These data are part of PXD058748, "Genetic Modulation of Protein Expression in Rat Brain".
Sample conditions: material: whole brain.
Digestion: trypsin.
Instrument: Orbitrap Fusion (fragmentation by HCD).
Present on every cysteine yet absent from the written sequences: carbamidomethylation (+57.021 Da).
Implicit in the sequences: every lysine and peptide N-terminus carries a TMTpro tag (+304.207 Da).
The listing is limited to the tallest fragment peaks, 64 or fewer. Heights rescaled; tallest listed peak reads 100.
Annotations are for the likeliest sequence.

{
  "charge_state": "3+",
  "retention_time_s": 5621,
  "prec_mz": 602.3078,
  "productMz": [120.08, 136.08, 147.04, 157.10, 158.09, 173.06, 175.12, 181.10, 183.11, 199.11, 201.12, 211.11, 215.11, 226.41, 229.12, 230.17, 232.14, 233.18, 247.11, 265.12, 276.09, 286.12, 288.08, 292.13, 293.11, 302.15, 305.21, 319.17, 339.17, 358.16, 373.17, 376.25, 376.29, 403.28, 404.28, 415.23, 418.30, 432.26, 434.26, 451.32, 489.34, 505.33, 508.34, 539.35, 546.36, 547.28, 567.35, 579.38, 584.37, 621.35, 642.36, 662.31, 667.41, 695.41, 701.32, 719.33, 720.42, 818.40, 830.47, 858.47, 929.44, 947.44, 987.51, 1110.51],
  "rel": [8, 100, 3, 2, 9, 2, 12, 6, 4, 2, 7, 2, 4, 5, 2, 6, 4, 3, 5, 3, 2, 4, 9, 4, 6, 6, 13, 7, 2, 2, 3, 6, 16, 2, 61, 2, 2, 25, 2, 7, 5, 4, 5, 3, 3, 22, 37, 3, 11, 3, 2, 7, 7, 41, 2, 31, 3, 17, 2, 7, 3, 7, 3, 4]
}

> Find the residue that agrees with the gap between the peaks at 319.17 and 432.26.
Observed difference: 113.09. Matching residue: leucine or isoleucine (L/I). Residue mass: 113.08.

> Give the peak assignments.
175.12 y1 +R, 232.14 y2 +G, 319.17 y3 +S, 432.26 y4 +L, 547.28 y5 +D, 662.31 y6 +D, 719.33 y7 +G, 818.40 y8 +V, 947.44 y9 +E, 1110.51 y10 +Y, 701.32 y12^2+ +YQ, 404.28 b1 +V, 567.35 b2 +Y, 695.41 b3 +Q, 858.47 b4 +Y, 987.51 b5 +E, 158.09 y1-17, 215.11 y2-17, 302.15 y3-17, 415.23 y4-17, 929.44 y9-18, 376.29 a1, 539.35 a2, 667.41 a3, 830.47 a4, 157.10 internal VG, 173.06 internal GD, 183.11 internal LS-18, 201.12 internal LS, 211.11 internal EV-18, 229.12 internal EV, 265.12 internal YE-28, 288.08 internal GDD, 292.13 internal YQ, 293.11 internal YE, 373.17 internal DLSG, 136.08 Imm-Y, 305.21 tag ion

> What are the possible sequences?
VYQYEVGDDLSGR (99%)

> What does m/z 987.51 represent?
The annotation at m/z 987.51 is b5, which stands for the first 5 residues (VYQYE), charge 1+.

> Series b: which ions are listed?
b1, b2, b3, b4 and b5.

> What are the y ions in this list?
y1, y2, y3, y4, y5, y6, y7, y8, y9, y10 and y12.